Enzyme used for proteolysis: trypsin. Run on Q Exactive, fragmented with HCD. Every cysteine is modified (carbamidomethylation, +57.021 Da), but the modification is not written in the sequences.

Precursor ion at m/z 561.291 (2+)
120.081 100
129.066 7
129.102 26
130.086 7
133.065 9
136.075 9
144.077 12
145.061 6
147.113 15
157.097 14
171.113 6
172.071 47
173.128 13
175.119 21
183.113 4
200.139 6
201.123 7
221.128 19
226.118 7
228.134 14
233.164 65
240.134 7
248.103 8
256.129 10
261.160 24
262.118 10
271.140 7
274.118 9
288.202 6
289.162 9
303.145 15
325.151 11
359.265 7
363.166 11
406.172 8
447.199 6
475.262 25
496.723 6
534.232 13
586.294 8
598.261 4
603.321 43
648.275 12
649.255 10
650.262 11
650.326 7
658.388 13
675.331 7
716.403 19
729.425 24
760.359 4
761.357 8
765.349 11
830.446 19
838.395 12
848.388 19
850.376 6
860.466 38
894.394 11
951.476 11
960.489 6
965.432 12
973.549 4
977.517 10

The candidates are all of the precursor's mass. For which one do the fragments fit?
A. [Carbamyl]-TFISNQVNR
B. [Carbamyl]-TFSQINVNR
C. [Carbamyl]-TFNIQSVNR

Selected: C, [Carbamyl]-TFNIQSVNR.

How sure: 90%
Peak annotations:
| m/z | ion |
|---|---|
| 120.081 | immonium F |
| 145.061 | b1 |
| 175.119 | y1 |
| 274.118 | b2-H2O |
| 289.162 | y2 |
| 406.172 | b3 |
| 475.262 | y4 |
| 586.294 | y5-NH3 |
| 603.321 | y5 |
| 716.403 | y6 |
| 830.446 | y7 |
| 960.489 | y8-NH3 |
| 977.517 | y8 |